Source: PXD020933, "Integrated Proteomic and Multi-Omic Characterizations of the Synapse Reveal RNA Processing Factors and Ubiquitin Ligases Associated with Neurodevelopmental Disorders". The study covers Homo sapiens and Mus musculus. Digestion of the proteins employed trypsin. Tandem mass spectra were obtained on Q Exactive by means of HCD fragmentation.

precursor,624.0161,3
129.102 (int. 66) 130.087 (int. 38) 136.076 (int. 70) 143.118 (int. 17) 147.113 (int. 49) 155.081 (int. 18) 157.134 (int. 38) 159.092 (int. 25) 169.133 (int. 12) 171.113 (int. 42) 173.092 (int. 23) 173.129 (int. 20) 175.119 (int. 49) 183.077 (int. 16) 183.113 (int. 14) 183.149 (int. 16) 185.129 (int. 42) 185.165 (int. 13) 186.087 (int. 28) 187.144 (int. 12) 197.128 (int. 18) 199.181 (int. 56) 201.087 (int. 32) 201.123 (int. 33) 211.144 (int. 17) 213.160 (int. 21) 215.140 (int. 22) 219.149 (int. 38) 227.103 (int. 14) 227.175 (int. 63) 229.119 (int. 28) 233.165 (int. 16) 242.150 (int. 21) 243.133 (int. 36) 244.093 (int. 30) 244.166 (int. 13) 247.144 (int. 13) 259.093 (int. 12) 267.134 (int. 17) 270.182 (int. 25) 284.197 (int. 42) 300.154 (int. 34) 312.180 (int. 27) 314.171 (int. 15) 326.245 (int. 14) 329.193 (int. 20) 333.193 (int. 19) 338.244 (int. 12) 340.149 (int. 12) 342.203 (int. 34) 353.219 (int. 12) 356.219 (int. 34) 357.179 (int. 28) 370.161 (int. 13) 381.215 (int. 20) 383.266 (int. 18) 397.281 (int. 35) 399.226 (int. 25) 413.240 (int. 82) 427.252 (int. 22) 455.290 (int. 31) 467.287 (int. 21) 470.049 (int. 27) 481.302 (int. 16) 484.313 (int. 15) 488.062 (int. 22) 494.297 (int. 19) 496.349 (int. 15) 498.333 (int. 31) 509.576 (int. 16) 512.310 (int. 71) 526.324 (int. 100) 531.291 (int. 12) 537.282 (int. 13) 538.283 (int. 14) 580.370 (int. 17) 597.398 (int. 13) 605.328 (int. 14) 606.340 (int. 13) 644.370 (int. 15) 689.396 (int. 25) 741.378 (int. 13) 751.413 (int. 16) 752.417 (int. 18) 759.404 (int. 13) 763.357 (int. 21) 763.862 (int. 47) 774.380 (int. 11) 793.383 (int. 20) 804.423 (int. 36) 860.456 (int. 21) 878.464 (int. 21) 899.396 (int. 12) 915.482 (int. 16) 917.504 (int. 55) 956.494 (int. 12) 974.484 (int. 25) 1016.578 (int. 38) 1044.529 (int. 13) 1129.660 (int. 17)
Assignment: LAAELDQLVIDSAVEKR (high)
Modified residues: none
Theoretical neutral mass: 1869.0207 Da
Precursor error: +3.1 ppm
Intensity explained: 12%
Bond coverage: 7 of 16
Precursor neutral mass: 1869.026 Da
Marked peaks: y1 175.119 | y6 689.396 | y7 804.423 | y8 917.504 | y9 1016.578 | y10 1129.660 | b2 185.129 | b7 741.378 | a2 157.134